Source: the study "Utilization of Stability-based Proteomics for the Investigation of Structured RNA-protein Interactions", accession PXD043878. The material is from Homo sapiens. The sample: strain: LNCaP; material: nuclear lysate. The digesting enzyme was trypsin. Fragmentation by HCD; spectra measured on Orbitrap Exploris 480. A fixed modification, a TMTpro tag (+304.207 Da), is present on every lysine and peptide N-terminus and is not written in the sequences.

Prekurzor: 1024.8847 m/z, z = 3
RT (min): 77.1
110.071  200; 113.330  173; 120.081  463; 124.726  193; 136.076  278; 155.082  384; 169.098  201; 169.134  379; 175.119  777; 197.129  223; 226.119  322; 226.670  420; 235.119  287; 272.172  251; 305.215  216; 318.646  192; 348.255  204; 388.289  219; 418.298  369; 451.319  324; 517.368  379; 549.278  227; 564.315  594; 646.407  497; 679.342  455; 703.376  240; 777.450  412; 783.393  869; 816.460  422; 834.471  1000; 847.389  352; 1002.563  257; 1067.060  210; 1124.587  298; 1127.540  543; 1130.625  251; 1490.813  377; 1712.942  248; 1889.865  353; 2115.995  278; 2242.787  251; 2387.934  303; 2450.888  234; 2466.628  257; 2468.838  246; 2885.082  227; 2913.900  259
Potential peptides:
1) LVEMGPAGAQFLGPVIVEIPHFGSM(ox)R	90%
Modified residues: oxidation on M25
Calculated mass: 3071.6261 Da
Mass error: +2.0 ppm
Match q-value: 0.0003
Organism: Homo sapiens
Measured neutral mass: 3071.632 Da
Residues whose order the peaks leave open: P6-A7, G8-A9, Q10-I19, P20-M25
Fragment matches:
mz,ion
110.071,imm(H)
120.081,imm(F)
175.119,y1
226.119,internal GPA
305.215,tag ion
418.298,b1
517.368,b2
549.278,y5-CH4SO
646.407,b3
777.450,b4
783.393,y7-CH4SO
816.460,b5-H2O
834.471,b5
847.389,y7
1002.563,b7
1124.587,y10-CH4SO
1130.625,b9
1490.813,y14-CH4SO